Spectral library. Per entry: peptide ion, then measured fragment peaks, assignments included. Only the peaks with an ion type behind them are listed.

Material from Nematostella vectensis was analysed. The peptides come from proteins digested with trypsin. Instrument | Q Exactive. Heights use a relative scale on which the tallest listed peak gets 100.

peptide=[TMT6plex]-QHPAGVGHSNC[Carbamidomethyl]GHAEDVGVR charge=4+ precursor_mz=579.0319
1) 110.071	85 <imm. H>
2) 141.102	13 <internal-PA-28>
3) 158.092	6 <y_1-17>
4) 167.092	12 <internal-GH-28>
5) 169.097	10 <internal-PA>
6) 175.118	22 <y_1>
7) 195.087	15 <internal-GH>
8) 226.118	12 <internal-PAG>
9) 230.169	9 <intact tag>
10) 314.181	4 <y_3-17>
11) 323.182	4 <b_4-18^2>
12) 330.232	8 <a_1>
13) 331.208	8 <y_3>
14) 358.227	44 <b_1>
15) 430.276	43 <y_4>
16) 467.291	41 <a_2>
17) 495.286	100 <b_2>
18) 545.302	10 <y_5>
19) 592.338	8 <b_3>
20) 674.344	14 <y_6>
21) 720.396	30 <b_5>
22) 745.381	29 <y_7>
23) 791.469	8 <a_6>
24) 819.464	7 <b_6>
25) 876.485	10 <b_7>
26) 882.439	13 <y_8>
27) 939.460	9 <y_9>
28) 1099.490	7 <y_10>
29) 1213.531	6 <y_11>
30) 1300.565	17 <y_12>
31) 1431.670	7 <b_12>
32) 1437.623	10 <y_13>
33) 1494.644	10 <y_14>
34) 1650.732	8 <y_16>
35) 1721.772	5 <y_17>
36) 1818.822	4 <y_18>
Posterior probability: 0.99

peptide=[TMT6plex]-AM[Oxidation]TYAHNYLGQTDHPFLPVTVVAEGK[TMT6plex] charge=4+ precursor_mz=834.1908
1) 110.071	91 <imm. H>
2) 169.133	22 <internal-PV-28>
3) 171.112	11 <internal-LG>
4) 173.128	11 <internal-VT-28>
5) 197.128	14 <internal-PV>
6) 201.123	14 <internal-VT>
7) 217.133	15 <internal-PF-28>
8) 230.169	28 <intact tag>
9) 245.128	24 <internal-PF>
10) 280.165	32 <internal-PVT-18>
11) 298.175	16 <internal-PVT>
12) 358.211	11 <y_5-17^2>
13) 376.274	20 <y_1>
14) 433.296	100 <y_2>
15) 544.327	14 <y_3-18>
16) 562.338	70 <y_3>
17) 633.375	98 <y_4>
18) 732.443	44 <y_5>
19) 783.390	17 <b_5>
20) 831.510	9 <y_6>
21) 892.451	15 <a_6>
22) 920.447	28 <b_6>
23) 932.557	10 <y_7>
24) 970.491	16 <b_7-64>
25) 1034.489	51 <b_7>
26) 1128.678	16 <y_9>
27) 1169.557	11 <a_8>
28) 1197.552	30 <b_8>
29) 1310.636	13 <b_9>
30) 1711.781	17 <b_13>
31) 1784.849	13 <b_14-64>
32) 1820.851	18 <a_14>
33) 1848.847	34 <b_14>
34) 2028.969	12 <b_16-64>
35) 2064.972	19 <a_16>
36) 2092.967	29 <b_16>
37) 2142.053	13 <b_17-64>
38) 2178.054	14 <a_17>
39) 2206.050	49 <b_17>
40) 2485.208	15 <b_20-18>
Posterior probability: 0.99

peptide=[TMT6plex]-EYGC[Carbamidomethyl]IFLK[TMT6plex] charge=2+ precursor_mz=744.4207
1) 120.080	10 <imm. F>
2) 133.043	4 <imm. C(cam)>
3) 136.075	5 <imm. Y>
4) 230.169	100 <intact tag>
5) 331.216	22 <a_1>
6) 359.211	49 <b_1>
7) 376.274	56 <y_1>
8) 381.121	5 <internal-YGC[Carbamidomethyl]>
9) 489.358	24 <y_2>
10) 494.279	8 <a_2>
11) 522.274	13 <b_2>
12) 579.294	10 <b_3>
13) 636.425	30 <y_3>
14) 711.330	13 <a_4>
15) 739.325	31 <b_4>
16) 749.509	11 <y_4>
17) 824.414	13 <a_5>
18) 852.408	26 <b_5>
19) 909.540	5 <y_5>
20) 966.561	17 <y_6>
21) 971.483	8 <a_6>
22) 999.476	34 <b_6>
23) 1084.565	4 <a_7>
24) 1112.560	17 <b_7>
25) 1129.623	22 <y_7>
Posterior probability: 0.99

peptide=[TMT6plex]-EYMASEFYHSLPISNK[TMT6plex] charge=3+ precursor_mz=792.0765
1) 102.055	5 <imm. E>
2) 110.071	100 <imm. H>
3) 120.081	37 <imm. F>
4) 136.075	40 <imm. Y>
5) 207.087	11 <internal-HS-18>
6) 225.097	13 <internal-HS>
7) 230.169	39 <intact tag>
8) 301.128	6 <internal-YH>
9) 359.212	6 <b_1>
10) 376.274	15 <y_1>
11) 490.317	9 <y_2>
12) 522.274	5 <b_2>
13) 577.348	32 <y_3>
14) 653.315	9 <b_3>
15) 690.431	7 <y_4>
16) 787.484	93 <y_5>
17) 811.383	9 <b_5>
18) 900.569	12 <y_6>
19) 912.426	4 <a_6>
20) 922.415	10 <b_6-18>
21) 940.425	49 <b_6>
22) 987.600	17 <y_7>
23) 1059.494	7 <a_7>
24) 1087.492	43 <b_7>
25) 1222.561	9 <a_8>
26) 1250.556	38 <b_8>
27) 1359.617	5 <a_9>
28) 1387.613	12 <b_9>
29) 1446.651	6 <a_10>
30) 1456.635	34 <b_10-18>
31) 1474.645	18 <b_10>
32) 1569.720	5 <b_11-18>
Posterior probability: 0.99